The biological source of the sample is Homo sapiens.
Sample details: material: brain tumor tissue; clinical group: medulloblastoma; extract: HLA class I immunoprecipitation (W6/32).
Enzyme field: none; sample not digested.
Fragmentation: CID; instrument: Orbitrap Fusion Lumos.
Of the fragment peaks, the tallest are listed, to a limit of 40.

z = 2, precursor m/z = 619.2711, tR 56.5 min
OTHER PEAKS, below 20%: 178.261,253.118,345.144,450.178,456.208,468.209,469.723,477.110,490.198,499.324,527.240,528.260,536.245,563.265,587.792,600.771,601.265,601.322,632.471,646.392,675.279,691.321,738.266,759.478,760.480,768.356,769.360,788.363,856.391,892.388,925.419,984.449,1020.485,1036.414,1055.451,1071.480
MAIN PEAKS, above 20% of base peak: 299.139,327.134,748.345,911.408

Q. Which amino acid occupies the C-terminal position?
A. Residue: tyrosine (Y).

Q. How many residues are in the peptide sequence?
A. The peptide is 9 residues long.

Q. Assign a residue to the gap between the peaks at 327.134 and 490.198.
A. The separation is 163.064, consistent with tyrosine (Y) at residue mass 163.063.

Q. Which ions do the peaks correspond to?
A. 299.139 a2 | 327.134 b2 | 450.178 y3 | 456.208 y7²⁺ | 490.198 b3 | 563.265 y4 | 675.279 b5 | 691.321 y5 | 748.345 y6 | 788.363 b6 | 911.408 y7 | 925.419 b7

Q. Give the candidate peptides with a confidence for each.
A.
- YYYGQIHMY (prob. 0.99)

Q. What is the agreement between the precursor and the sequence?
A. That is an error of +0.2 ppm, since the calculated m/z is 619.2710.

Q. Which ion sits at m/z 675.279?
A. The peak at m/z 675.279 is the ion b5, which here means the first 5 residues (YYYGQ), charge 1+.